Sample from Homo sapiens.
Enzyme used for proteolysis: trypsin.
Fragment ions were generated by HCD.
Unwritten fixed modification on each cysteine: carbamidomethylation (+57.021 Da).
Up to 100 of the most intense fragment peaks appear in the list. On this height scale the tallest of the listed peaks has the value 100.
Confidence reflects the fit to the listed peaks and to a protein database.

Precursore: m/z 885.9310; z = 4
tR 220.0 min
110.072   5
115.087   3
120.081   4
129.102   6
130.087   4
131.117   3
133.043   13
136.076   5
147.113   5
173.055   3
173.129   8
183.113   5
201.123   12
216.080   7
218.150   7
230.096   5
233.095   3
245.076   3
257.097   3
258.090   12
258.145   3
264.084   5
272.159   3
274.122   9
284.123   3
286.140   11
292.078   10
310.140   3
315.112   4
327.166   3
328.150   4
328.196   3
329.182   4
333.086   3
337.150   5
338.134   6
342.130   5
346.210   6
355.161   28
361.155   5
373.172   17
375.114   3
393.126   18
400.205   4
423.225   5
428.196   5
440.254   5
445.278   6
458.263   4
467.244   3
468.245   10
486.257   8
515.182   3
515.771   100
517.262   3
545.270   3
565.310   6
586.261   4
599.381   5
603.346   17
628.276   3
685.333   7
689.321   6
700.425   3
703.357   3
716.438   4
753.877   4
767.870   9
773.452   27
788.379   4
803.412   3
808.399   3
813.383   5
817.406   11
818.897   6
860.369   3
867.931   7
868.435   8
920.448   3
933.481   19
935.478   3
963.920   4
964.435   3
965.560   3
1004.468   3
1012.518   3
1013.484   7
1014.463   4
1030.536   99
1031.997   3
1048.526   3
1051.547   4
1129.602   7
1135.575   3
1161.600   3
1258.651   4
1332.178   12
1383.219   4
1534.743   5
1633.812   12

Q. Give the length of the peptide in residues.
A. 32 residues.

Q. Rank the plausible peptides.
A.
  GDLSLCMTPDEIQSHLKDELEVPCGLSAVQAK [0.99]

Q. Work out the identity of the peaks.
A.
110.072,imm. H
129.102,y(1)-H2O
130.087,y(1)-NH3
133.043,imm. C(cam)
147.113,y(1)
173.055,b(2)
201.123,y(2)-NH3
218.150,y(2)
230.096,internal PC-CO
233.095,internal MT
245.076,internal DE
258.090,internal PC
258.145,a(3)
264.084,internal CM-CO
272.159,internal LSA
274.122,internal LC
286.140,b(3)
292.078,internal CM
315.112,internal PCG
328.196,y(3)-H2O
329.182,y(3)-NH3
342.130,internal PDE
346.210,y(3)
355.161,b(4)-H2O
361.155,internal SLC
373.172,b(4)
375.114,internal CMT-H2O
393.126,internal CMT
428.196,internal PCGL
445.278,y(4)
458.263,a(5)
467.244,y(9) 2+
468.245,b(5)-H2O
486.257,b(5)
515.771,y(10) 2+
565.310,y(11) 2+
603.346,y(6)
628.276,b(6)-H2O
716.438,y(7)
773.452,y(8)
808.399,y(15) 2+
860.369,b(8)-H2O
933.481,y(9)
1012.518,y(10)-H2O
1030.536,y(10)
1129.602,y(11)
1161.600,y(21) 2+
1258.651,y(12)
1332.178,y(24) 2+

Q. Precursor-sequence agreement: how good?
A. The calculated value is m/z 885.9309, and the resulting error is +0.1 ppm.

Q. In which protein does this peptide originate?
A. Cilia- and flagella-associated protein 161 (CFAP161, Q6P656), residues 88 to 119.

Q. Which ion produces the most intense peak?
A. The ion y(10) 2+ accounts for m/z 515.771: the last 10 residues (PCGLSAVQAK), charge 2+.